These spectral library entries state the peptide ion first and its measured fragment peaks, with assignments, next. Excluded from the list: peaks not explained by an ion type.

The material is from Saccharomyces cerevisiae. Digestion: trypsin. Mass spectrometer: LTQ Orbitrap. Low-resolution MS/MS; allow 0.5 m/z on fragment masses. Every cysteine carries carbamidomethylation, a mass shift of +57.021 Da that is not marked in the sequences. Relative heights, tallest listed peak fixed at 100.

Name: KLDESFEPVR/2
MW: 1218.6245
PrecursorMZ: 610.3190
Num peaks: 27
339.31 6 b_3-18
357.35 14 b_3
371.33 43 y_3
468.30 5 b_4-18
486.28 5 b_4
500.47 9 y_4
537.43 14 y_9-18(2+)
556.45 6 b_5-17
601.72 100 precursor-18(2+)
647.33 20 y_5
648.31 6 y_5 isotope
720.43 9 b_6
734.42 60 y_6
735.58 8 y_6 isotope
831.44 7 b_7-18
845.49 8 y_7-18
849.42 28 b_7
850.57 9 b_7 isotope
863.51 59 y_7
864.65 16 y_7 isotope
960.55 5 y_8-18
978.55 92 y_8
979.51 26 y_8 isotope
1045.47 16 b_9
1046.46 4 b_9 isotope
1091.56 73 y_9
1092.57 25 y_9 isotope
Posterior probability: 0.99

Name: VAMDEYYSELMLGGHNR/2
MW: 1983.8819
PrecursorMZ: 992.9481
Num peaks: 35
426.21 7 y_3
483.41 23 y_4
523.26 8 y_5-17
540.30 100 y_5
541.46 11 y_5 isotope
636.36 7 y_6-17
653.47 80 y_6
654.37 18 y_6 isotope
776.17 21 y_13-18(2+)
784.48 82 y_7
785.33 48 y_7 isotope
842.37 9 y_14(2+)
872.32 7 b_7
897.52 61 y_8
898.64 22 y_8 isotope
908.03 37 y_15(2+)
943.69 11 y_16(2+)
984.11 28 precursor-18(2+)
1026.54 28 y_9
1027.60 6 y_9 isotope
1070.35 9 b_9-18
1088.27 14 b_9
1113.61 85 y_10
1114.57 22 y_10 isotope
1201.39 25 b_10
1202.35 8 b_10 isotope
1276.58 70 y_11
1277.57 32 y_11 isotope
1332.52 18 b_11
1439.66 32 y_12
1440.64 18 y_12 isotope
1445.46 12 b_12
1568.64 6 y_13
1683.84 7 y_14
1810.66 7 b_16
Posterior probability: 0.99

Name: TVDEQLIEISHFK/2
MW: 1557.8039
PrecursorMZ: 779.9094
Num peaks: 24
294.27 9 y_2
431.40 11 y_3
518.37 66 y_4
613.32 12 y_5-18 or y_10-18(2+)
622.51 10 y_10(2+)
631.44 44 y_5
668.31 31 b_6-18
680.01 73 y_11(2+)
686.31 15 b_6
729.37 7 y_12(2+)
760.46 100 y_6
761.57 38 y_6 isotope
771.28 16 precursor-18(2+)
799.35 8 b_7
873.52 73 y_7
874.60 8 y_7 isotope
986.66 42 y_8
1041.74 14 b_9
1097.66 11 y_9-17
1114.70 18 y_9
1243.72 9 y_10
1265.59 10 b_11
1358.80 26 y_11
1412.69 12 b_12
Posterior probability: 0.99